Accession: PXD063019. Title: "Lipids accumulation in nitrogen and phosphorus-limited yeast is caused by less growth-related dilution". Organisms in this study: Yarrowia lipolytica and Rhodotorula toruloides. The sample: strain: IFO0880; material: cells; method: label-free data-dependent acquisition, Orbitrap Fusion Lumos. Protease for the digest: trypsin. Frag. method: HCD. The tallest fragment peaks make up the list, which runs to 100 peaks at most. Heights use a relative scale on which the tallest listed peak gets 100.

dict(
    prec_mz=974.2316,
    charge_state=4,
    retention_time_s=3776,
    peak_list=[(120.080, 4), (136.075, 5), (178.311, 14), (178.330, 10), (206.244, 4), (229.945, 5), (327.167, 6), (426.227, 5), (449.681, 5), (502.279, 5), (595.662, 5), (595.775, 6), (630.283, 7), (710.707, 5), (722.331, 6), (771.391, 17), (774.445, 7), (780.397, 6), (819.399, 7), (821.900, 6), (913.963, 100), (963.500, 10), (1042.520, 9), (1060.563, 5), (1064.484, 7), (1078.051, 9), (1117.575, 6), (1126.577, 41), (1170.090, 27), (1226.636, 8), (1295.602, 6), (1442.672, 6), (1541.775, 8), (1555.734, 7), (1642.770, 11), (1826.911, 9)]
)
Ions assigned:
  774.445 y7
  1541.775 y16
  771.391 y16^2+
  1826.911 y19 +PST
  913.963 y19^2+
  963.500 y20^2+ +V
  1042.520 y22^2+ +SA
  1078.051 y23^2+ +A
  1126.577 y24^2+ +P
  1170.090 y25^2+ +S
  780.397 y25^3+
  1226.636 y26^2+ +I
  819.399 b7
  1064.484 b10 +SAS
  1295.602 b13 +GSS
  1442.672 b14 +F
  1555.734 b15 +I
  1642.770 b16 +S
  821.900 b16^2+
  1117.575 y24-H2O^2+
  595.775 b12-H2O^2+
  327.167 internal-PASA
  120.080 Imm-F
  136.075 Imm-Y
Interpretation: SRPESVYSASGSSFISPASAVPSTPPTSVGGGDGLAETRK (confidence 90%)
Mods: none
Elemental formula: C166H265N47O61
Theoretical neutral mass: 3892.9079 Da
Precursor error: -2.7 ppm
Backbone bonds with an ion: 12 of 39
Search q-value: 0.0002